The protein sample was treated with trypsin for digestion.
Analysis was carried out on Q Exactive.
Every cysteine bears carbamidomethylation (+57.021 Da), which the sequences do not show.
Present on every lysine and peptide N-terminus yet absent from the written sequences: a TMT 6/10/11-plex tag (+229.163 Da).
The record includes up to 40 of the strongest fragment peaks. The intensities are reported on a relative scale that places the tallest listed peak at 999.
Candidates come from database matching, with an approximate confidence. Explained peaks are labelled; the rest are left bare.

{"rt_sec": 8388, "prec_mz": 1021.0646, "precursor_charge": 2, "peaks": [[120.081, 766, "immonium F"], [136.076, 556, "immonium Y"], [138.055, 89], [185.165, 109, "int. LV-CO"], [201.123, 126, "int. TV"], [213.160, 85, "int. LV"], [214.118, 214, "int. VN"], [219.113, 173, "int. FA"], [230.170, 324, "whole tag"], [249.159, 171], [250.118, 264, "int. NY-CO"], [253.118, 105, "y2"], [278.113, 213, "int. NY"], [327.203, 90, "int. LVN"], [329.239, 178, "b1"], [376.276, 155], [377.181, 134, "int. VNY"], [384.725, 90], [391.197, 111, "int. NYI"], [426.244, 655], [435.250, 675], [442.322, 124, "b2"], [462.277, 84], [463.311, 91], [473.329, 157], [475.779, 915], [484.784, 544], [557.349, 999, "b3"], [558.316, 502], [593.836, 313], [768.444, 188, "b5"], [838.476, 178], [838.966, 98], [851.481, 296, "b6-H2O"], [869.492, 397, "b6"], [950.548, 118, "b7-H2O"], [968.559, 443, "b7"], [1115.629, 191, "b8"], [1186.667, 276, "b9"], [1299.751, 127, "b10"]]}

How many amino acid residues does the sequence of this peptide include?
Length: 16 residues.

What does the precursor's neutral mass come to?
In daltons, 2040.115, from (m/z − 1.00728) × 2.

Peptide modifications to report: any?
Negative.

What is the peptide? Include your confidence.
VLDPNTVFALVNYISF [high]

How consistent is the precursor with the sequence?
Since the calculated m/z is 1021.0640, the error works out to +0.6 ppm.